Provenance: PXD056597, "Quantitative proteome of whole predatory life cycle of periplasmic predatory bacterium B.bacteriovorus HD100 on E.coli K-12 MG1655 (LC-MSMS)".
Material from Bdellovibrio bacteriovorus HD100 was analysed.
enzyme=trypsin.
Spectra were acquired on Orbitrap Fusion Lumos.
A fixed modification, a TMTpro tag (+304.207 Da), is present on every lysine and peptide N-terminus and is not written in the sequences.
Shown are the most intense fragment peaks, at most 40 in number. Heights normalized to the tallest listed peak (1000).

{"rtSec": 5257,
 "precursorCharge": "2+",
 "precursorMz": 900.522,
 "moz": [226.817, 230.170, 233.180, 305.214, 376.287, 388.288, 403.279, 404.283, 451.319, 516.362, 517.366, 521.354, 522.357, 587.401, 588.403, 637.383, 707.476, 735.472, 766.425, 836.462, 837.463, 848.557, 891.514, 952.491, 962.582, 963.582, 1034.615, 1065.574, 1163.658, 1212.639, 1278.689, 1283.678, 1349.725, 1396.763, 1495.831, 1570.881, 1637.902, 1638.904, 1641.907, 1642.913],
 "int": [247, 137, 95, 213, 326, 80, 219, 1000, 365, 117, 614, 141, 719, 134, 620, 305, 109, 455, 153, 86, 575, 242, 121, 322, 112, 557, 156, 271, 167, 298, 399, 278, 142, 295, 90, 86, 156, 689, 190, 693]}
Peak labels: y1 +K (451.319) | y2 +A (522.357) | y3 +D (637.383) | y4 +E (766.425) | y5 +A (837.463) | y6 +D (952.491) | y7 +L (1065.574) | y8 +F (1212.639) | y9 +A (1283.678) | y10 +L (1396.763) | b1 +V (404.283) | b2 +L (517.366) | b3 +A (588.403) | b4 +F (735.472) | b5 +L (848.557) | b6 +D (963.582) | b7 +A (1034.615) | b8 +E (1163.658) | b9 +D (1278.689) | b10 +A (1349.725) | a1 (376.287) | a4 (707.476) | prec-H2O^2 (891.514) | intact tag (305.214)
Assignment: VLAFLDAEDAK [0.99]
Monoisotopic mass: 1799.0326 Da
Protein: Small ribosomal subunit protein bS1 (rpsA, Q6MP05)
Observed mass: 1799.029 Da
Residues whose order the peaks leave open: none